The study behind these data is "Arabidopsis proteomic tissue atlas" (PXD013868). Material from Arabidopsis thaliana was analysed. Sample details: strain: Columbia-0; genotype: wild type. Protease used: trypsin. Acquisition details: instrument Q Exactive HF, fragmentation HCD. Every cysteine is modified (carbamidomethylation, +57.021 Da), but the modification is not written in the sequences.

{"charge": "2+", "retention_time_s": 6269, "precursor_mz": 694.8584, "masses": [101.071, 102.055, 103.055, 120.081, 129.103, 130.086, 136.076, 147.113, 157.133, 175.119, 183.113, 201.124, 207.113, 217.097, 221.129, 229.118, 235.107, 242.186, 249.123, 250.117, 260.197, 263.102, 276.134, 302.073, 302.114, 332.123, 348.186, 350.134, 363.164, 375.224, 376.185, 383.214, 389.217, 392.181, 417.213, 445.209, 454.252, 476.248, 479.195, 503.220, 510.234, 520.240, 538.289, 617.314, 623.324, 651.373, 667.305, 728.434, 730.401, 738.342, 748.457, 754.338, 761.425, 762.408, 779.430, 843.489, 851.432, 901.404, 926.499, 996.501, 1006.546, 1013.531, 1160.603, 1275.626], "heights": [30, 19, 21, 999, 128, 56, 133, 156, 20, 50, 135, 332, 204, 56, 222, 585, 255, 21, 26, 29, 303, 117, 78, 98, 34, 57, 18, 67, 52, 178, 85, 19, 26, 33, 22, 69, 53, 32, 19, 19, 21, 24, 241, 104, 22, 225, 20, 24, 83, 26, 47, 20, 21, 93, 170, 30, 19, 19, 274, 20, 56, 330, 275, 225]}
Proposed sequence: IDFSFQLYDLK
P(correct): 0.99
Modifications: none; Calculated monoisotopic mass: 1387.7024 Da; Precursor mass error: -0.1 ppm; Matched intensity: 83%; Species: Arabidopsis thaliana; Precursor neutral mass: 1387.702 Da
Peak identities:
101.071,imm Q
120.081,imm F
129.103,y1-H2O+
130.086,y1-NH3+
136.076,imm Y
147.113,y1+
201.124,a2+
207.113,int. FS-CO
217.097,int. FS-H2O
229.118,b2+
235.107,int. FS
242.186,y2-H2O+
260.197,y2+
263.102,int. DF
276.134,int. FQ
332.123,int. DFS-H2O
350.134,int. DFS
363.164,int. SFQ
375.224,y3+
376.185,b3+
389.217,int. FQL
392.181,int. LYD
445.209,b4-H2O+
476.248,int. SFQL
510.234,int. FSFQ
520.240,int. QLYD
538.289,y4+
651.373,y5+
738.342,b6+
761.425,y6-H2O+
762.408,y6-NH3+
779.430,y6+
851.432,b7+
926.499,y7+
1013.531,y8+
1160.603,y9+
1275.626,y10+